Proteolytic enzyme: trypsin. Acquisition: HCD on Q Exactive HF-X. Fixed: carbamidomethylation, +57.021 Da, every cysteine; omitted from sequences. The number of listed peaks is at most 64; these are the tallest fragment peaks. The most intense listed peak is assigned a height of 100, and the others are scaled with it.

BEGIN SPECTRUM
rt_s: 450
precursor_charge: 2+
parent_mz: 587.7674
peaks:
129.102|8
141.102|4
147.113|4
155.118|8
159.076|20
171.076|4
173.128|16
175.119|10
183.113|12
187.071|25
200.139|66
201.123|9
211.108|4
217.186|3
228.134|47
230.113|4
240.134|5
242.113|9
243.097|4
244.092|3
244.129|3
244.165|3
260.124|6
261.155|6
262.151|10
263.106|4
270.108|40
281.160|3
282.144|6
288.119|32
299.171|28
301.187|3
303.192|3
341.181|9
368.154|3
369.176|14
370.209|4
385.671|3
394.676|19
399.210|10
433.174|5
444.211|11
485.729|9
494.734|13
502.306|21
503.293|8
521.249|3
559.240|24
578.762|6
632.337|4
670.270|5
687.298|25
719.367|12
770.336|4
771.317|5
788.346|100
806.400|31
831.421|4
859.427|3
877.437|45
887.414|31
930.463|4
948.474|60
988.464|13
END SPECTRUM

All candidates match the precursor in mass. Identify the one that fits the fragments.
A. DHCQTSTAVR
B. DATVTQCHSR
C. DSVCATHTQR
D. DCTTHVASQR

Chosen: B (DATVTQCHSR).

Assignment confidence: confident, 99%
Ion assignments: {"a2": 159.076, "TV-CO internal": 173.128, "y1": 175.119, "TV-H2O internal": 183.113, "b2": 187.071, "TV internal": 201.123, "TQ internal": 230.113, "a3": 260.124, "y2": 262.151, "b3-H2O": 270.108, "b3": 288.119, "b4-H2O": 369.176, "y6-H2O++": 385.671, "y6++": 394.676, "y3": 399.210, "y7++": 444.211, "y8-H2O++": 485.729, "y8++": 494.734, "y9-H2O++": 521.249, "y4": 559.240, "precursor-H2O++": 578.762, "y5-NH3": 670.270, "y5": 687.298, "y6-H2O": 770.336, "y6-NH3": 771.317, "y6": 788.346, "y7": 887.414, "y8": 988.464}